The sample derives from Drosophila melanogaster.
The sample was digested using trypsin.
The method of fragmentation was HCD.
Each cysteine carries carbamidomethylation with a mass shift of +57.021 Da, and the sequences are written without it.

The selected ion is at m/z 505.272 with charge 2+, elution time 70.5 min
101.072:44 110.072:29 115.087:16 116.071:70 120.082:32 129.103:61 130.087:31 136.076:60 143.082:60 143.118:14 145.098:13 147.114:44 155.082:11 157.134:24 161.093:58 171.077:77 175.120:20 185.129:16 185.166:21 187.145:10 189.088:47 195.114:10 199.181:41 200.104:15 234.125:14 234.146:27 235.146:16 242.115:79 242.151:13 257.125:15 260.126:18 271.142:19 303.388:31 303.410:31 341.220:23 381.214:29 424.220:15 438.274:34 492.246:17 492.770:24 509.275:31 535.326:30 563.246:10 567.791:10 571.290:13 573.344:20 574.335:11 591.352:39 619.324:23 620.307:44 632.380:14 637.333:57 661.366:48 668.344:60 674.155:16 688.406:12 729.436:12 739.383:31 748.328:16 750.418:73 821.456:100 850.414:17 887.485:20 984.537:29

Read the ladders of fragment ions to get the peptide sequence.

Precursor record: m/z 505.272 | charge 2+ | neutral mass 1008.529 Da.

y series, read from the C-terminus, beginning at water plus a proton (19.018):
y1 147.114: +128.096 = K
y2 234.146: +87.032 = S
y3 381.214: +147.068 = F
y4 509.275: +128.061 = Q
y5 637.333: +128.058 = Q
y6 750.418: +113.085 = L/I
y7 821.456: +71.038 = A
Final y -> MH+: 188.08 = a gap that may be G + M, or S + T (this step gives no order)

b ladder from the N-terminus, baseline proton = 1.007:
b2 189.088: +188.081 = a gap that may be G + M, or S + T (this step gives no order)
b3 260.126: +71.038 = A

These singly charged ions give only part of the sequence: {188.081}ALQQFSK. I and L are not distinguished.

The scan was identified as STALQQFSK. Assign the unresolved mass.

188.081 Da is ST, whose residues add up to 188.080.
Its calculated mass is 1008.524 Da, and the precursor gives 1008.529.

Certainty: confident, 99%
Fragment annotation: 147.114 y1 | 234.146 y2 | 381.214 y3 | 509.275 y4 | 637.333 y5 | 750.418 y6 | 821.456 y7 | 189.088 b2 | 260.126 b3 | 129.103 y1-H2O | 130.087 y1-NH3 | 492.246 y4-NH3 | 619.324 y5-H2O | 620.307 y5-NH3 | 171.077 b2-H2O | 242.115 b3-H2O | 161.093 a2 | 157.134 internal-AL-CO | 185.129 internal-AL | 242.151 internal-LQ | 257.125 internal-QQ | 101.072 Imm-Q | 120.082 Imm-F